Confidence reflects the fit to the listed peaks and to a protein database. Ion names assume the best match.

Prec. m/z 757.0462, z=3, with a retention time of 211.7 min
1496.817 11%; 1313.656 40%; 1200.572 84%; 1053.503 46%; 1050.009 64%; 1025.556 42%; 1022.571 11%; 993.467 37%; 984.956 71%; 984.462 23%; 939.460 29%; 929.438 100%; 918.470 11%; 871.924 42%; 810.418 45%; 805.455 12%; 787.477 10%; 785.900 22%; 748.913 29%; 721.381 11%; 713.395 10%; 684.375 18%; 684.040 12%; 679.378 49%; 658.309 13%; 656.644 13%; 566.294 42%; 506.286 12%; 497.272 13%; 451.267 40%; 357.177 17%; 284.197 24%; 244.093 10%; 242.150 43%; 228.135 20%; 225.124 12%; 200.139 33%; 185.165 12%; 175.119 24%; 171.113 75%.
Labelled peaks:
175.12  y1 +R
451.27  y3 +LY
566.29  y4 +D
679.38  y5 +L
810.42  y6 +M
939.46  y7 +E
1053.50  y8 +N
1200.57  y9 +F
1313.66  y10 +I
721.38  y11(2+) +K
785.90  y12(2+) +E
871.92  y14(2+) +GD
929.44  y15(2+) +D
993.47  y16(2+) +Q
1050.01  y17(2+) +L
171.11  b2 +AV
284.20  b3 +L
984.46  y16-H2O(2+)
984.96  y16-NH3(2+)
242.15  internal-LQ
244.09  internal-QD
357.18  internal-LQD
Best match: AVLQDGDEKIFNEMLDLYR
Probability correct: 0.99
Not ruled out: nothing close
Precursor mass error: +3.1 ppm
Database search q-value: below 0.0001

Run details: The sample was obtained from Drosophila melanogaster. The sample: strain: S2R+; material: cells; genotype: control knockdown (lacZ dsRNA). Digestion: trypsin. The mass spectrometer used was Q Exactive Plus, with HCD as the fragmentation method.